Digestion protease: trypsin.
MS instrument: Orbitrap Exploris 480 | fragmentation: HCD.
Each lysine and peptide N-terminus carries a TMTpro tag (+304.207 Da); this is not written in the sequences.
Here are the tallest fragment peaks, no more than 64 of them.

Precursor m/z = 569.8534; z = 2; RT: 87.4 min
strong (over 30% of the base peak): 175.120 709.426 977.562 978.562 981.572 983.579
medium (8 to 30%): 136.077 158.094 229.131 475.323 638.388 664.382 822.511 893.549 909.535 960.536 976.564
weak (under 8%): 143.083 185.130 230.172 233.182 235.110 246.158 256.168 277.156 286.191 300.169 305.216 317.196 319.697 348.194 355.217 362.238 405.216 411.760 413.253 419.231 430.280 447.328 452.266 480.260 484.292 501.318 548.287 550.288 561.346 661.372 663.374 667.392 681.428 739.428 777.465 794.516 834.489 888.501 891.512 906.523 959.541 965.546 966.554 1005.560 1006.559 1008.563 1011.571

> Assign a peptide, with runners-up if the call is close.
- GIYALAAR (almost certain)

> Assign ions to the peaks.
Y immonium 136.077; y1-NH3 158.094; y1 175.120; y2-NH3 229.131; y2 246.158; int ALA 256.168; y3-NH3 300.169; cleaved tag 305.216; y3 317.196; int IYA 348.194; b1 362.238; y4-NH3 413.253; int YALA 419.231; y4 430.280; a2 447.328; b2 475.323; y5-NH3 484.292; y5 501.318; b3 638.388; y6 664.382; a4 681.428; b4 709.426; y7 777.465; a5 794.516; b5 822.511; b6 893.549

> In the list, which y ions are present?
y1, y2, y3, y4, y5, y6 and y7.

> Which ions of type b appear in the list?
b1, b2, b3, b4, b5 and b6.